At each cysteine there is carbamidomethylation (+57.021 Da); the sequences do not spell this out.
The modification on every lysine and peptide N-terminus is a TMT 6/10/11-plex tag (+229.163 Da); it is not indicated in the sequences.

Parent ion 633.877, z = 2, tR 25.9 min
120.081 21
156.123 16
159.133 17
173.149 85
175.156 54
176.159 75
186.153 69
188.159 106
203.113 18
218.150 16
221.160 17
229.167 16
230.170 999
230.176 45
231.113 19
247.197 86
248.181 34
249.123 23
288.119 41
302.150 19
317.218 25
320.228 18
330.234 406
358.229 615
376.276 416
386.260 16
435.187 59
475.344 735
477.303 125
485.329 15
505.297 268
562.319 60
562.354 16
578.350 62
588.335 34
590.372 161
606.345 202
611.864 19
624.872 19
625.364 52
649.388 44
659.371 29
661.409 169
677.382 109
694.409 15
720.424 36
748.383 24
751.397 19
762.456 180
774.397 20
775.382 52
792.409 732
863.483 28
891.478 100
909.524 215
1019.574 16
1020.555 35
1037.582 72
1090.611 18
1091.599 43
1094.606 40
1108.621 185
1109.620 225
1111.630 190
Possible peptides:
  QFTADVK (confidence 0.99)
PTMs: only the fixed ones | Elemental formula: C52[13C]8H97N11[15N]2O16 | Explained intensity: 77% | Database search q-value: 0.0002 | Organism: Rattus norvegicus | Neutral mass: 1265.739 Da
Peak annotations:
Imm-F	120.081
tag ion	230.170
internal-FT-18	231.113
internal-FT	249.123
internal-TAD	288.119
a1	330.234
b1	358.229
y1	376.276
internal-FTAD	435.187
y2	475.344
a2	477.303
b2	505.297
a3	578.350
b3-18	588.335
y3	590.372
b3	606.345
precursor-18^2+	624.872
precursor-17^2+	625.364
a4	649.388
b4-18	659.371
y4	661.409
b4	677.382
y5	762.456
b5-18	774.397
b5-17	775.382
b5	792.409
a6	863.483
b6	891.478
y6	909.524

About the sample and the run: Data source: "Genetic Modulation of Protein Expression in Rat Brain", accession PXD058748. The sample is from Rattus norvegicus. Recorded for this sample: material: whole brain. enzyme=trypsin. Recorded with HCD fragmentation (instrument: Orbitrap Fusion).